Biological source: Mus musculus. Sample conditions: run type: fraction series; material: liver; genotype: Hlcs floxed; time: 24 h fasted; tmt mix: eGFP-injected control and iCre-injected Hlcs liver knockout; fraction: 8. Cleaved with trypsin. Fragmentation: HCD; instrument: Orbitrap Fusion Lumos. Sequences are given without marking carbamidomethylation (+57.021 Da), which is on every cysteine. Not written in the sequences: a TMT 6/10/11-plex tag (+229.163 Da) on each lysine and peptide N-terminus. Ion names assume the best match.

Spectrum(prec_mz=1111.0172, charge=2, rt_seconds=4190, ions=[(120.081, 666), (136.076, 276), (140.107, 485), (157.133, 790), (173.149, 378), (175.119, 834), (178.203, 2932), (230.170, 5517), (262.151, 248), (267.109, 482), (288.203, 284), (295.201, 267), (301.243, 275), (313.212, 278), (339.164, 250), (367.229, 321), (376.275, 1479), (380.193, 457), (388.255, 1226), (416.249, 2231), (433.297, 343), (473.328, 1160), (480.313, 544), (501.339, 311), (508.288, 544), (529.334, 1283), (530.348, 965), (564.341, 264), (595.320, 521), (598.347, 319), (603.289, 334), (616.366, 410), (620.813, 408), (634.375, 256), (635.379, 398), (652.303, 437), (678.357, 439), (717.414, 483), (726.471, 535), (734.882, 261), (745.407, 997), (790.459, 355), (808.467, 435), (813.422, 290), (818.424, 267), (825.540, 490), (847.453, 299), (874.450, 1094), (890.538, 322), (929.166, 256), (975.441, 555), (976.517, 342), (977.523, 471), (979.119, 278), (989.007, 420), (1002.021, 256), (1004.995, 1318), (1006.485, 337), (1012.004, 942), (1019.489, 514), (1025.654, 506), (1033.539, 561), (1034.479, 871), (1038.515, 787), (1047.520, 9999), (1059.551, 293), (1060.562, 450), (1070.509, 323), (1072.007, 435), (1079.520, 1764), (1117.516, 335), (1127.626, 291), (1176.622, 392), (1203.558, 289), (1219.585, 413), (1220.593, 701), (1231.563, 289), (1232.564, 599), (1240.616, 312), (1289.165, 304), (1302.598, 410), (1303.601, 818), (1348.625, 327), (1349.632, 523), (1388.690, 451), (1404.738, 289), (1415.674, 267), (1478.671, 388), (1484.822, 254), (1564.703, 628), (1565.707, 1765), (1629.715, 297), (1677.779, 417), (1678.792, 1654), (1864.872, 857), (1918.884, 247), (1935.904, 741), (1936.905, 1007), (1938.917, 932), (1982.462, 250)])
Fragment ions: 120.08 -> Imm-F, 175.12 -> y1, 230.17 -> intact tag, 262.15 -> y2, 388.26 -> a1, 416.25 -> b1, 501.34 -> a2, 508.29 -> y4, 529.33 -> b2, 595.32 -> y5, 616.37 -> b3, 678.36 -> y6-CH4SO, 717.41 -> a4, 745.41 -> b4, 874.45 -> b5, 976.52 -> y9-CH4SO, 1006.49 -> a6, 1034.48 -> b6, 1117.52 -> b7-CH4SO, 1231.56 -> b8-CH4SO, 1302.60 -> b9-CH4SO, 1415.67 -> b10-CH4SO
Candidate: WLSEECM[+15.9949]NAIM[+15.9949]SFVSR, 0.99
Modified residues: oxidation on M7 and oxidation on M11; Precursor error: -0.8 ppm; Intensity explained: 27%; Bond coverage: 10 of 15; Protein match: Enoyl-CoA delta isomerase 2 (Eci2, Q9WUR2); Residues: 372-387; Neutral mass: 2220.020 Da; Order taken from the database: M7-M11, F13-V14